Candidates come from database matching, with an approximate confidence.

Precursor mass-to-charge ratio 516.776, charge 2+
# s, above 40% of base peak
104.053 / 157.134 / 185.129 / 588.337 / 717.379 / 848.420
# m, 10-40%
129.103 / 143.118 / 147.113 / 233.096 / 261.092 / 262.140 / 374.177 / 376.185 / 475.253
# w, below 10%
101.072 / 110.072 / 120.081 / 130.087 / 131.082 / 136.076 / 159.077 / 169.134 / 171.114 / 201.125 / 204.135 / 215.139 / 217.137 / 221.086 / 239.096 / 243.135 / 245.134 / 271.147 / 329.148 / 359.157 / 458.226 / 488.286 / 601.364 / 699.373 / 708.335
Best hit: ALMEIVNDK
Certainty: 99%
Mods: none | Formula: C44H77N11O15S | Calculated monoisotopic mass: 1031.5321 Da
Peaks accounted for:
104.053	immonium M
129.103	y1-H2O
130.087	y1-NH3
147.113	y1
157.134	a2
185.129	b2
215.139	internal EI-CO
217.137	internal LM-CO
233.096	internal ME-CO
243.135	internal EI
245.134	internal LM
261.092	internal ME
262.140	y2
329.148	internal VND
359.157	y3-NH3
374.177	internal LME
376.185	y3
458.226	y4-NH3
475.253	y4
588.337	y5
699.373	y6-H2O
717.379	y6
848.420	y7

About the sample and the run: The sample is from Saccharomyces cerevisiae. The sample: material: mitochondria; genotype: wild type; method: Orbitrap Exploris 480, DDA positive mode. Digestion protease: trypsin. Fragmentation method: HCD.